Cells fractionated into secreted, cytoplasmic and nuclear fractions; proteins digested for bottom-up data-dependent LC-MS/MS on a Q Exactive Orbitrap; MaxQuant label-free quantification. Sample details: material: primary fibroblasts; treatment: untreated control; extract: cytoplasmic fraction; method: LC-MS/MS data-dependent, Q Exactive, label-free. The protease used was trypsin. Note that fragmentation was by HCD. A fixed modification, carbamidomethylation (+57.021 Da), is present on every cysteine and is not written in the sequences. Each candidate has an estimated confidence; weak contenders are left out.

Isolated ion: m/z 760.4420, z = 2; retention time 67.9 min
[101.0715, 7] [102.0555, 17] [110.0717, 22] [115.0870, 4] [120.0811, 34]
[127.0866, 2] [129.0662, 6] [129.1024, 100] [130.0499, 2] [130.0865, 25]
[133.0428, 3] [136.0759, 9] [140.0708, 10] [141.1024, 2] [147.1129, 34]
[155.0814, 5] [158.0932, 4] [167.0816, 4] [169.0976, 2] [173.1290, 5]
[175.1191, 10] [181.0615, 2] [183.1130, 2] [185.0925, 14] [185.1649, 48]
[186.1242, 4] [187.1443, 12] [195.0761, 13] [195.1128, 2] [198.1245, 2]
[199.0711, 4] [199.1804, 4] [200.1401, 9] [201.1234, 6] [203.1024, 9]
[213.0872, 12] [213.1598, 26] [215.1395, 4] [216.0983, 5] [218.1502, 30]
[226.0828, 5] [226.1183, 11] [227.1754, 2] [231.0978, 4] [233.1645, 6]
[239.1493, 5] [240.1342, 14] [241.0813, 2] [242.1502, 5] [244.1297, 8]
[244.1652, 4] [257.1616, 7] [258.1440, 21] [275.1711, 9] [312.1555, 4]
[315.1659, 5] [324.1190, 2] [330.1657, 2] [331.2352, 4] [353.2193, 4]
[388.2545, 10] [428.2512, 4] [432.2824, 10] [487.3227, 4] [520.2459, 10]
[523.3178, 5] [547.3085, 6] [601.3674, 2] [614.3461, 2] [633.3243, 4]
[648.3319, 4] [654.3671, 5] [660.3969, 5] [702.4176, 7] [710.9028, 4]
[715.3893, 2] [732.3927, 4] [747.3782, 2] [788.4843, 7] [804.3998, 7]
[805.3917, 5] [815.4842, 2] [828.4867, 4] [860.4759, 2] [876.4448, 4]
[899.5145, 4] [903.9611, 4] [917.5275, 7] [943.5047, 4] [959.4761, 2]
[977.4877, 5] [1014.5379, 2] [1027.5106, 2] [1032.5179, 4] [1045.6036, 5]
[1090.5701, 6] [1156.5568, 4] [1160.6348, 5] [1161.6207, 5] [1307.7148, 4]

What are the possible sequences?
VLFDKEKLDTIAK (0.99)

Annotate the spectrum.
Imm-E	102.0555
Imm-F	120.0811
y(1)-H2O+	129.1024
y(1)-NH3+	130.0865
y(1)+	147.1129
a(2)+	185.1649
y(2)-H2O+	200.1401
y(2)-NH3+	201.1234
b(2)+	213.1598
y(2)+	218.1502
internal LDT-H2O	312.1555
internal LDT	330.1657
y(3)+	331.2352
y(4)+	432.2824
y(9)++	523.3178
y(5)+	547.3085
y(11)++	654.3671
y(6)+	660.3969
y(12)++	710.9028
b(6)+	732.3927
y(7)+	788.4843
b(7)+	860.4759
y(8)-H2O+	899.5145
y(8)+	917.5275
y(10)+	1160.6348
y(11)+	1307.7148